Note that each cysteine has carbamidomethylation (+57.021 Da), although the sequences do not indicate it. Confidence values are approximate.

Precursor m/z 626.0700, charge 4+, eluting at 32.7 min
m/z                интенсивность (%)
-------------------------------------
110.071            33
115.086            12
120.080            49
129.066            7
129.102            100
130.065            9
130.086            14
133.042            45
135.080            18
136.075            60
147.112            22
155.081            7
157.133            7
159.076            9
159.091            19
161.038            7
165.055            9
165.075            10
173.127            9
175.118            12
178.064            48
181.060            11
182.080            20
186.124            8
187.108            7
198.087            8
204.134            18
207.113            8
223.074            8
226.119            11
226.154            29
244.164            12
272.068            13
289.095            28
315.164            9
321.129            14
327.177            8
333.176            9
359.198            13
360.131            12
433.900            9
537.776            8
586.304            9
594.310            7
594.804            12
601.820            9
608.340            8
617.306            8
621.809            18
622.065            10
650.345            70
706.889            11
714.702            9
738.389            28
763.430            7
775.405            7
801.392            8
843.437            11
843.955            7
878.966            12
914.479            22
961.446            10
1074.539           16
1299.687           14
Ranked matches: {"CQAADKAACLLPKLDELRDEGK": "near certain"}
Mods: only the fixed ones | Molecular formula: C104H177N31O36S2 | Monoisotopic mass: 2500.2414 Da | Precursor error: +3.8 ppm | Share of listed intensity explained: 55% | Bonds covered: 15 of 21 | Protein: Albumin (ALB, P02768) | Protein's organism: Homo sapiens | Residues the ladder does not order: C1-Q2, A4-K6, D15-E16, L17-D19
Peak labels:
y1-H2O	129.102
y1-NH3	130.086
a1	133.042
y1	147.112
y2-H2O	186.124
y2-NH3	187.108
y2	204.134
internal PK	226.154
b2-NH3	272.068
b2	289.095
y3-H2O	315.164
y3	333.176
y6^2+	359.198
b3	360.131
y11^3+	433.900
y9^2+	537.776
y10^2+	601.820
parent-NH3^4+	621.809
parent-NH3^4+ M+1	622.065
y11^2+	650.345
y12^2+	706.889
y19^3+	714.702
y20^3+	738.389
y13^2+	763.430
y14^2+	843.437
y15^2+	878.966
y16^2+	914.479
y8	961.446
y9	1074.539
y11	1299.687

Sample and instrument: The sample was prepared from Homo sapiens. The technique used to fragment the peptides was HCD.